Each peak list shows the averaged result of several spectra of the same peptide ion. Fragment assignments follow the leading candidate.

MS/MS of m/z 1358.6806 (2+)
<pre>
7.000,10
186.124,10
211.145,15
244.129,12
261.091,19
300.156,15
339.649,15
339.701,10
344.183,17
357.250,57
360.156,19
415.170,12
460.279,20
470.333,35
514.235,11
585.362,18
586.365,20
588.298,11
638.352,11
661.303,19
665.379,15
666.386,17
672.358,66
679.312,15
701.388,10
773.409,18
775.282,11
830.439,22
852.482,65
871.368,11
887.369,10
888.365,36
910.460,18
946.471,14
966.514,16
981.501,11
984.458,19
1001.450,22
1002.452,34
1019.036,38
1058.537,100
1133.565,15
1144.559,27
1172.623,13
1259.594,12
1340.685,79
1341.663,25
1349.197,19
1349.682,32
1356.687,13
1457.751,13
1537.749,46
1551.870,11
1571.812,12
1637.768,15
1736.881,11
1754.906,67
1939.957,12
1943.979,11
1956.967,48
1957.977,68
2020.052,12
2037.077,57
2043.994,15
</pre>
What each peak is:
m/z 460.28: y4
m/z 672.36: y6 +PD
m/z 773.41: y7 +T
m/z 910.46: y8 +H
m/z 981.50: y9 +A
m/z 1144.56: y10 +Y
m/z 1754.91: y16
m/z 1939.96: y18 +GK
m/z 2037.08: y19 +P
m/z 1019.04: y19(2+)
m/z 261.09: b2 +ME
m/z 360.16: b3 +V
m/z 1457.75: b14
m/z 1943.98: b18
m/z 1736.88: y16-H2O
m/z 2020.05: y19-NH3
m/z 1340.69: b13-H2O
m/z 1341.66: b13-NH3
m/z 1349.68: precursor-H2O(2+)
m/z 300.16: internal-DAL
Interpretation: MEVF(deam)TAPGKPTVVVDYAHTPDALEK
Confidence: confident
Other candidates: none
PTMs: deamidation on F4; Elemental formula: C123H190N28O39S; Calculated monoisotopic mass: 2715.3466 Da; Protein: UDP-N-acetylmuramoyl-L-alanyl-D-glutamate--2,6-diaminopimelate ligase (murE, P22188)

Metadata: The biological material was derived from Escherichia coli. Fragmentation used: HCD.